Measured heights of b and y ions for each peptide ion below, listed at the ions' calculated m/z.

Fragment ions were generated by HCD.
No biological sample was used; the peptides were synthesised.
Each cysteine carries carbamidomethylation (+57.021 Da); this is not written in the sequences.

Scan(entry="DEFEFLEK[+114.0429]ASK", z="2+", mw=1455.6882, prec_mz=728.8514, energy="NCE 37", peak_list=[(147.113,60,"y1"),(234.145,130,"y2"),(245.077,1000,"b2"),(305.182,170,"y3"),(392.145,210,"b3"),(521.188,90,"b4"),(547.320,360,"y4"),(668.256,20,"b5"),(676.362,350,"y5"),(789.446,370,"y6"),(936.515,490,"y7"),(1065.557,210,"y8"),(1212.626,70,"y9")])

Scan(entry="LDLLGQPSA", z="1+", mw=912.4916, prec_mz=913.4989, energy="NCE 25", peak_list=[(177.087,30,"y2"),(229.118,30,"b2"),(274.140,410,"y3"),(342.202,320,"b3"),(402.198,80,"y4"),(455.286,190,"b4"),(459.220,70,"y5"),(512.308,90,"b5"),(572.304,60,"y6"),(640.366,1000,"b6"),(685.388,50,"y7"),(737.419,40,"b7"),(824.451,40,"b8")])

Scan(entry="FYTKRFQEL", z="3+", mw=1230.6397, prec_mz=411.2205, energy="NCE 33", peak_list=[(132.102,1000,"y1"),(311.139,242,"b2"),(410.737,113,"y6²⁺"),(461.261,226,"y7²⁺"),(486.259,161,"b7²⁺"),(542.793,274,"y8²⁺"),(692.373,258,"y5"),(696.383,97,"b5"),(820.468,403,"y6"),(921.515,355,"y7"),(971.510,97,"b7")])

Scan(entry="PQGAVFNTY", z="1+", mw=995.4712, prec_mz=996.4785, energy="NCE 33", peak_list=[(226.119,460,"b2"),(283.140,410,"b3"),(354.177,1000,"b4"),(397.172,20,"y3"),(453.246,550,"b5"),(544.240,30,"y4"),(600.314,200,"b6"),(714.346,120,"y6"),(815.405,40,"b8")])

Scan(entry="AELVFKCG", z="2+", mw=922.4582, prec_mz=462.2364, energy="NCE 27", peak_list=[(201.087,1000,"b2"),(236.070,190,"y2"),(305.655,30,"y5²⁺"),(314.171,410,"b3"),(362.197,50,"y6²⁺"),(364.165,280,"y3"),(413.239,50,"b4"),(511.233,790,"y4"),(610.302,550,"y5"),(723.386,630,"y6"),(852.428,40,"y7")])

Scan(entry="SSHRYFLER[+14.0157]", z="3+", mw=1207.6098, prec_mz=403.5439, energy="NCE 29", peak_list=[(175.071,90,"b2"),(189.135,500,"y1"),(234.619,50,"b4²⁺"),(312.130,10,"b3"),(316.151,50,"b5²⁺"),(318.177,190,"y2"),(389.685,30,"b6²⁺"),(431.261,320,"y3"),(449.251,400,"y6²⁺"),(468.231,60,"b4"),(517.780,1000,"y7²⁺"),(561.296,530,"y8²⁺"),(578.330,130,"y4"),(631.295,30,"b5"),(741.393,140,"y5"),(778.363,10,"b6")])

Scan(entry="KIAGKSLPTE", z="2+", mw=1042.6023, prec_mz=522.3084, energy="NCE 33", peak_list=[(148.060,158,"y1"),(242.186,158,"b2"),(249.108,263,"y2"),(313.223,53,"b3"),(346.161,1000,"y3"),(370.245,79,"b4"),(398.258,53,"b8²⁺"),(448.782,79,"b9²⁺"),(459.245,105,"y4"),(498.340,105,"b5"),(674.372,26,"y6"),(698.456,263,"b7"),(731.393,158,"y7"),(802.430,974,"y8"),(915.515,290,"y9")])

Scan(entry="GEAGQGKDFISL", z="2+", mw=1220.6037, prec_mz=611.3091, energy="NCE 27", peak_list=[(132.102,160,"y1"),(187.071,240,"b2"),(219.134,1000,"y2"),(258.108,100,"b3"),(315.130,40,"b4"),(332.218,20,"y3"),(443.188,50,"b5"),(445.704,50,"b9²⁺"),(454.248,10,"y8²⁺"),(500.210,20,"b6"),(502.246,30,"b10²⁺"),(518.277,30,"y10²⁺"),(545.762,110,"b11²⁺"),(628.305,30,"b7"),(722.408,10,"y6"),(743.332,40,"b8"),(779.430,190,"y7"),(890.400,400,"b9"),(907.488,40,"y8"),(964.510,160,"y9"),(1003.484,690,"b10"),(1035.547,110,"y10"),(1090.516,100,"b11")])

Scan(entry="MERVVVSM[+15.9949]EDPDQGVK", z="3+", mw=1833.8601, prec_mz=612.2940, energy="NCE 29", peak_list=[(147.113,110,"y1"),(261.090,20,"b2"),(303.203,70,"y3"),(308.168,50,"b5²⁺"),(322.174,150,"y6²⁺"),(357.702,10,"b6²⁺"),(379.688,20,"y7²⁺"),(401.218,20,"b7²⁺"),(417.191,50,"b3"),(431.261,140,"y4"),(516.260,70,"b4"),(517.727,50,"y9²⁺"),(546.288,50,"y5"),(561.243,50,"y10²⁺"),(615.328,390,"b5"),(643.341,1000,"y6"),(714.397,630,"b6"),(758.368,280,"y7"),(801.429,240,"b7"),(852.417,20,"y15²⁺"),(887.411,330,"y8"),(948.464,70,"b8"),(1034.446,50,"y9"),(1121.478,70,"y10"),(1192.534,60,"b10")])

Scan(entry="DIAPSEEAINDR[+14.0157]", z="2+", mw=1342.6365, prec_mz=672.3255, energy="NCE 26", peak_list=[(189.135,20,"y1"),(229.118,210,"b2"),(300.155,90,"b3"),(418.204,40,"y3"),(522.751,1000,"y9²⁺"),(531.289,40,"y4"),(558.270,350,"y10²⁺"),(602.326,50,"y5"),(731.368,60,"y6"),(860.411,50,"y7"),(947.443,80,"y8"),(1044.496,360,"y9"),(1115.533,60,"y10")])